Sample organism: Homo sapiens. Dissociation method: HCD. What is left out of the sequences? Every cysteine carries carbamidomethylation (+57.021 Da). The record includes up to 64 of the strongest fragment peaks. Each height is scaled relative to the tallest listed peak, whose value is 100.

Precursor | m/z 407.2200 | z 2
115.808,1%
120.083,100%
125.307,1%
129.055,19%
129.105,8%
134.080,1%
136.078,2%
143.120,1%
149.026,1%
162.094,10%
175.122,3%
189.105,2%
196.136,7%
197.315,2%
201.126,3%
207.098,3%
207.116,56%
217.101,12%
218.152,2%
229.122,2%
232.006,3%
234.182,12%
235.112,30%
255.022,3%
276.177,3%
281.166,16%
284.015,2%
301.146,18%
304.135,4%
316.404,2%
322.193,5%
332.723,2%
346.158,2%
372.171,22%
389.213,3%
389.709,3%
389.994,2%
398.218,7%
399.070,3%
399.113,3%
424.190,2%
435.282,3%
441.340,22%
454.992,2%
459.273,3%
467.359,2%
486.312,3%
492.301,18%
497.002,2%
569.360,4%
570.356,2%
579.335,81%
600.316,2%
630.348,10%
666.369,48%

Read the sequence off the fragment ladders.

Neutral mass 812.425 Da (precursor m/z 407.2200, 2+).

The y ladder begins at 19.018 (water plus a proton) and is read from the C-terminus:
y1 175.122: +156.104 = R
y2 322.193: +147.071 = F
y3 435.282: +113.089 = L/I
y4 492.301: +57.019 = G
y5 579.335: +87.034 = S
y6 666.369: +87.034 = S
Last y ion to MH+: 147.06 = F

The peptide assignment is FSSGIFR, for which the calculated mass is 812.418 Da. Caveat: nothing in these steps tells L from I.

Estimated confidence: 95%
Fragment annotation: y1 at 175.122; y2 at 322.193; y3 at 435.282; y4 at 492.301; y5 at 579.335; y6 at 666.369; b2 at 235.112; y5-H2O²⁺ at 281.166; b2-H2O at 217.101; b3-H2O at 304.135; a2 at 207.116; prec-H2O²⁺ at 398.218; F immonium at 120.083